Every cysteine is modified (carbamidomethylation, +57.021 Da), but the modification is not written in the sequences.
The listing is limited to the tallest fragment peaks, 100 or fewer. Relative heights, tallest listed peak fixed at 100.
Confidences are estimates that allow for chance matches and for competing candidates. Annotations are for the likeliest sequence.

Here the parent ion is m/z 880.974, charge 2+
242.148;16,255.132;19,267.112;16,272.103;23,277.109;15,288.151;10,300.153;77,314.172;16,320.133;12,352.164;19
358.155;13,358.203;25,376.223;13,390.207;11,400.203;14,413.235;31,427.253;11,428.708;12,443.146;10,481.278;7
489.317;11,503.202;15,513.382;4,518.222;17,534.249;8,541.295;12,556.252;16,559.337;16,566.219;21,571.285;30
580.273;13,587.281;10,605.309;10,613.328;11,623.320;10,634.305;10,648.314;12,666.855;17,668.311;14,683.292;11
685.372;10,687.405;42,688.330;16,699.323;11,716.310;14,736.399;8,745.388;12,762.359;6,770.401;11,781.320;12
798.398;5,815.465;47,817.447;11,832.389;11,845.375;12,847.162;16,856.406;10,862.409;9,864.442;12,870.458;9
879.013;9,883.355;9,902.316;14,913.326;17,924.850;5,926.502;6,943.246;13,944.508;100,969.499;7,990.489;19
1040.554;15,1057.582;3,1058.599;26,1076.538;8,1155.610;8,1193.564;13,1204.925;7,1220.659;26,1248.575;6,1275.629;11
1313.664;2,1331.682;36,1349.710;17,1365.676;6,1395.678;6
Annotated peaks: 559.34 y(5); 687.41 y(6) +Q; 815.47 y(7) +Q; 944.51 y(8) +E; 1057.58 y(9) +L; 1220.66 y(10) +Y; 300.15 b(3) +DAL; 413.24 b(4) +L; 541.30 b(5) +Q; 817.45 b(7) +YL; 358.20 y(3)-NH3; 926.50 y(8)-H2O; 1040.55 y(9)-NH3; 1331.68 y(11)-NH3; 314.17 int. ALE
Sequence: DALLQYLEQQALEVK (99%)
Elemental formula: C79H129N19O26
Calculated monoisotopic mass: 1759.9356 Da
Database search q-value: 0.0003
Organism: Mus musculus
Order not fixed by the main ion series: D1-L3, A11-K15

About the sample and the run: Sample: Mus musculus. The sample: material: sperm from caudal epididymis; time: 8 weeks old; multiplexed genotypes: Tmem232 knockout and wild type. Peptides were produced with trypsin as the protease. Measurements were performed with timsTOF Pro as the instrument. Where isotope peaks gave a fragment's charge, it was converted to its singly charged m/z.